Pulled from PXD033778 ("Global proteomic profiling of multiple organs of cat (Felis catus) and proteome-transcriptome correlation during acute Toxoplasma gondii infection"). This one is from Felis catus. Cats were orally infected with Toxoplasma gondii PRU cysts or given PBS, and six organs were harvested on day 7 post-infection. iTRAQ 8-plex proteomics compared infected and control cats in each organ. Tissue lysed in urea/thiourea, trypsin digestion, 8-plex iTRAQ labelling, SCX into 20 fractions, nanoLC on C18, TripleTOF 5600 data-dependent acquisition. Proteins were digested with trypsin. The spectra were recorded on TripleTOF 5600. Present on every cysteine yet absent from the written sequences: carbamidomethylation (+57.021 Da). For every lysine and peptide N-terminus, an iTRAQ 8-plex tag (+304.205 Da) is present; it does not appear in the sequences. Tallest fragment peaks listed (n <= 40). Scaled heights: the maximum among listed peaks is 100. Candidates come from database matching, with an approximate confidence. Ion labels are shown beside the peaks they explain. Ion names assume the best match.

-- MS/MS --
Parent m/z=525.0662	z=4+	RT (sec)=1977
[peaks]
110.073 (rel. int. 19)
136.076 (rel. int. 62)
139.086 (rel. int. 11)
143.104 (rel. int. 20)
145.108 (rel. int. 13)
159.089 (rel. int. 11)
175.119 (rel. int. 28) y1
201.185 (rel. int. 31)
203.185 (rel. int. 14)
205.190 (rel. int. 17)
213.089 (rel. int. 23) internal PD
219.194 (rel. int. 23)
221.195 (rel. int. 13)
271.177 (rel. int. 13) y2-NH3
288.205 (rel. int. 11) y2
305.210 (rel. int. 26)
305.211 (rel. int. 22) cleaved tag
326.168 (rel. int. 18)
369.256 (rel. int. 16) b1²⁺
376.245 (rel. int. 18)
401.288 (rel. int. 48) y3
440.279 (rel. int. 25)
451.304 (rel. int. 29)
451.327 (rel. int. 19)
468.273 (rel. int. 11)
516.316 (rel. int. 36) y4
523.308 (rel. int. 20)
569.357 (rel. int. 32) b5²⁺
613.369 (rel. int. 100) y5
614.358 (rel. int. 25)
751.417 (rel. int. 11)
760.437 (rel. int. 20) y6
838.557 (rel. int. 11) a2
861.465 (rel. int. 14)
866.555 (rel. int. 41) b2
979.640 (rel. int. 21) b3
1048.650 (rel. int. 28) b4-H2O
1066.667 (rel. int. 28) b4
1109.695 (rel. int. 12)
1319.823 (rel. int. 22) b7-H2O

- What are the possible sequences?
  KELSAVTFPDIIR (0.99)